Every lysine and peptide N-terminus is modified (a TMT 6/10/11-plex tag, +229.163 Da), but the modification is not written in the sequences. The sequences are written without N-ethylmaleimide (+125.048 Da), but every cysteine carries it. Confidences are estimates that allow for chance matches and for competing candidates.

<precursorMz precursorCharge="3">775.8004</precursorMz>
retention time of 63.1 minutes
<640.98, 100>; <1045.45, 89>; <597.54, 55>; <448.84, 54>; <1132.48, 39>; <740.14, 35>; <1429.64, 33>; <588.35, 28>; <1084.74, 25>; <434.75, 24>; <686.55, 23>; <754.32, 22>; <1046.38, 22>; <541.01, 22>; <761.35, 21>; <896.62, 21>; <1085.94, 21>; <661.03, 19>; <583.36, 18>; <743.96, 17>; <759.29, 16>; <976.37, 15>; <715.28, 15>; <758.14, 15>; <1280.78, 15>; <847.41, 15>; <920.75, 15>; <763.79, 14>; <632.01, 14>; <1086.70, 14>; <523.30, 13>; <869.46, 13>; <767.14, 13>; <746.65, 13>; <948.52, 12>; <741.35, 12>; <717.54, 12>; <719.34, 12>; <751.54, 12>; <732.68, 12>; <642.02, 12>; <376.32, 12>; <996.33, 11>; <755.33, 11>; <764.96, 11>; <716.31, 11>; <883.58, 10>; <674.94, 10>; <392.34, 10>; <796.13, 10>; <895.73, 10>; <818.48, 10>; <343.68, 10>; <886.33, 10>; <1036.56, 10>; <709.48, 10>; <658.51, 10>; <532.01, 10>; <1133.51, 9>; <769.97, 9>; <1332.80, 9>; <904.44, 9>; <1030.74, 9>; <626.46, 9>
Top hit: KVPLPSLSPTMQAGTIAR (0.99)
Modifications: only the fixed ones; Elemental formula: C98[13C]8H183N25[15N]2O28S; Theoretical neutral mass: 2324.3656 Da; Matched intensity: 54%; Bonds covered: 9 of 17; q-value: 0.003; Protein match: Dihydrolipoyllysine-residue acetyltransferase component of pyruvate dehydrogenase complex, mitochondrial (Dlat, Q8BMF4); Location: 92-109; Protein's organism: Mus musculus; Peptide ends: one end was not made by the enzyme; Order not shown by the fragments: K1-V2, P5-S6, M11-Q12, A13-R18
Labelled peaks: b2++ = 343.68; b3++ = 392.34; b4++ = 448.84; y10++ = 523.30; b6++ = 541.01; y6 = 588.35; b7++ = 597.54; b8++ = 640.98; a2 or y13-NH3++ = 658.51; b2 = 686.55; y14++ = 715.28; b10++ = 740.14; p-H2O+++ = 769.97; y8 = 847.41; b12++ = 869.46; b4 = 896.62; y9 = 948.52; y10 = 1045.45; y10 iso1 = 1046.38; y11 = 1132.48; y11 iso1 = 1133.51; b8 = 1280.78; y14 = 1429.64

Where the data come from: The origin of the sample is Mus musculus. The enzyme used for digestion was trypsin. The instrument was LTQ Orbitrap Velos, and the fragmentation method was CID. The fragment scans are low resolution (about ±0.5 m/z).